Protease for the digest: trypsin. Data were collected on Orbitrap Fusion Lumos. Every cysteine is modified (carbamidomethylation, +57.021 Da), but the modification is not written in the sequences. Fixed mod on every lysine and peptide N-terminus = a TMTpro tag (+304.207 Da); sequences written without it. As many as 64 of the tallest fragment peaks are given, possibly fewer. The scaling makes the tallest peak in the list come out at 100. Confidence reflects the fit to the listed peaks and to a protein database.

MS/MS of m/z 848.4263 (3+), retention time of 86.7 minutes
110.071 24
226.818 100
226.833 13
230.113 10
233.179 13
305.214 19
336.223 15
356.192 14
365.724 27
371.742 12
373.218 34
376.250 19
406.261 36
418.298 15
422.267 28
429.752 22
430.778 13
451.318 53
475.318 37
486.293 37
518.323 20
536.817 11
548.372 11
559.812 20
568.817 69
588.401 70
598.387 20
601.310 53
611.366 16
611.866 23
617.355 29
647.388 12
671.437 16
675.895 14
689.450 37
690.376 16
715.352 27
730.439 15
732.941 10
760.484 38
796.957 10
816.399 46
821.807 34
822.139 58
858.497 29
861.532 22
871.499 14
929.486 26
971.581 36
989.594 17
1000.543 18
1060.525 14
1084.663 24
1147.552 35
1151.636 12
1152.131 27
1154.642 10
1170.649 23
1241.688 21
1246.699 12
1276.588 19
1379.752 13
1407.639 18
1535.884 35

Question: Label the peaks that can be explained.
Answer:
373.218  y3
601.310  y5
715.352  y6
816.399  y7
929.486  y8
1060.525  y9
1147.552  y10
1276.588  y11
1407.639  y12
376.250  b1
475.318  b2
588.401  b3
689.450  b4
760.484  b5
861.532  b6
989.594  b7
356.192  y3-NH3
671.437  b4-H2O
971.581  b7-H2O
305.214  tag ion

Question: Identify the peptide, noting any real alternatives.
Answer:
#1 AVITATQM(+15.99)MESMITNPMPTR | near certain, 99%

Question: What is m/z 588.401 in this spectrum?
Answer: m/z 588.401: b3, the first 3 residues (AVI), charge 1+.

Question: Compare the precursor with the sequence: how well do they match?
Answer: Calculated m/z: 848.4269; error: -0.7 ppm.

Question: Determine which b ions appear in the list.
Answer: b1, b2, b3, b4, b5, b6 and b7.